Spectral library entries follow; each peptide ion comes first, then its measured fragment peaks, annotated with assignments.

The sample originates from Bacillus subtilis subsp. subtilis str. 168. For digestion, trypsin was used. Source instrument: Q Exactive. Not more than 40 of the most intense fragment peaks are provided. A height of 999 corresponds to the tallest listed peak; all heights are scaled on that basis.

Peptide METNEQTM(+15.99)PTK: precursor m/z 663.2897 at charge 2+
104.053	521	immonium M
130.086	120	y1-NH3
147.113	352	y1
188.074	363	?
193.492	108	?
211.326	999	?
216.098	117	int(TN)
227.368	133	?
233.096	862	a2
261.090	519	b2
327.358	107	?
345.213	648	y3
593.297	328	y5
614.380	122	?
619.269	277	?
721.360	224	y6
1001.489	219	y9-CH4SO
1206.920	123	?
Confidence: 99%

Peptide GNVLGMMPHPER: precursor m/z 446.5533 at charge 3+
104.053	152	immonium M
110.072	143	immonium H
115.087	44	?
120.081	142	?
127.050	59	?
129.103	206	?
130.086	104	?
136.076	87	?
147.113	241	?
149.023	161	?
149.045	52	?
155.045	82	b2-NH3
161.074	39	?
167.056	158	?
168.055	44	?
172.072	340	b2
175.119	126	y1
183.113	60	?
185.164	115	?
189.069	69	?
192.069	68	?
211.756	106	?
213.159	36	?
216.135	36	?
221.030	103	?
224.041	73	?
226.118	99	?
234.145	281	?
235.119	70	?
269.641	54	y4++
271.139	46	b3
302.153	50	int(LGM)
318.167	87	y5++
339.202	49	?
342.020	55	?
347.229	47	?
359.029	252	?
360.028	999	?
401.214	160	y3
635.326	314	y5
Confidence: 99%

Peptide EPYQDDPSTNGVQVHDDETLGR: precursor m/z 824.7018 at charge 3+
101.072	80	immonium Q
110.072	41	immonium H
136.076	999	immonium Y
175.119	58	y1
181.097	488	?
185.092	37	int(PS)
199.108	74	a2
209.092	165	b2-H2O
224.041	45	?
227.102	37	b2
232.141	75	y2
233.127	37	?
244.093	50	int(QD)
292.129	260	int(YQ)
344.160	34	?
359.119	63	int(QDD)
372.154	41	b3-H2O
389.182	149	int(PYQ)
390.128	78	?
407.155	50	int(YQD)
446.272	56	y4
471.715	36	y8++
472.219	51	?
500.214	50	b4-H2O
505.159	72	?
522.180	56	int(YQDD)
575.316	91	y5
690.344	87	y6
805.369	144	y7
942.426	342	y8
1041.494	100	y9
1042.481	49	?
1152.530	41	y10-NH3
1169.550	166	y10
1325.638	35	y12
1531.840	49	?
1540.725	37	y14
1707.796	70	y16-NH3
1724.821	404	y16
1954.865	53	y18
Confidence: 99%